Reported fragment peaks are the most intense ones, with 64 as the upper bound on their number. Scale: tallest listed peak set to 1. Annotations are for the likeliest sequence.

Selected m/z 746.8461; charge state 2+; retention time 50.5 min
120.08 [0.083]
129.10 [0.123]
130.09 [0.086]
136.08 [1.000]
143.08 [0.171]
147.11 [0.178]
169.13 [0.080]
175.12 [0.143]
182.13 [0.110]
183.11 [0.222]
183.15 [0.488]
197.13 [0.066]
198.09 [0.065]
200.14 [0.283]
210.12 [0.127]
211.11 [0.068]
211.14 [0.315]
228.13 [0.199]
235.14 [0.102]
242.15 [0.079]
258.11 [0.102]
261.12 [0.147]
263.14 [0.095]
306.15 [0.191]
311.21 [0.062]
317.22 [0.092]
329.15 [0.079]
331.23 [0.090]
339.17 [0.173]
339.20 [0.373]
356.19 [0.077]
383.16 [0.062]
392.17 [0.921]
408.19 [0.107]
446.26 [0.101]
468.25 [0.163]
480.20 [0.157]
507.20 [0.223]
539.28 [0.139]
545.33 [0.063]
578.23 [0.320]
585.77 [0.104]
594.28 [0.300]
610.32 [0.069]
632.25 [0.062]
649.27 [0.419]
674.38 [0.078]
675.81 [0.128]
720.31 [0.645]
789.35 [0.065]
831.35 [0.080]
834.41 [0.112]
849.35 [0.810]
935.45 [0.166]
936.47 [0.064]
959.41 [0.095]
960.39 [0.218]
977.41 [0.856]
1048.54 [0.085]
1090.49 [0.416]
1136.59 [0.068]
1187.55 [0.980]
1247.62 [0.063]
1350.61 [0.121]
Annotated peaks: 175.12 y_1 +R; 392.17 y_3 +GC(cam); 507.20 y_4 +D; 578.23 y_5 +A; 649.27 y_6 +A; 720.31 y_7 +A; 849.35 y_8 +E; 977.41 y_9 +Q; 1090.49 y_10 +L; 1187.55 y_11 +P; 594.28 y_11^2; 1350.61 y_12 +Y; 675.81 y_12^2; 143.08 b_1 +(carb)-V; 306.15 b_2 +Y; 632.25 y_6-NH3; 960.39 y_9-NH3; 480.20 y_9-H2O^2; 585.77 y_11-NH3^2; 183.15 int(PL-CO); 211.14 int(PL); 242.15 int(LQ); 258.11 int(QE); 261.12 int(YP); 329.15 int(QEA); 339.20 int(PLQ); 468.25 int(PLQE); 539.28 int(PLQEA); 136.08 imm Y
Interpretation: (carb)-VYPLQEAAADGC(cam)R (prob. 99%)
Modifications: carbamylation on the N-terminus and carbamidomethylation on C12 | Chemical formula: C62H97N19O22S | Calculated mass: 1491.6776 Da | Explained intensity: 73% | Backbone bonds with an ion: 11 of 12 | Precursor neutral mass: 1491.678 Da | Stretches of unproven order: G11-C12

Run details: The sample analysed here came from Homo sapiens. The sample: clinical group: histologically normal; time: adult; material: monocytes; extract: basic reversed-phase peptide fractionation; method: basic reversed-phase fractionation, LTQ Orbitrap Elite; fraction: 18. Note that fragmentation was by HCD.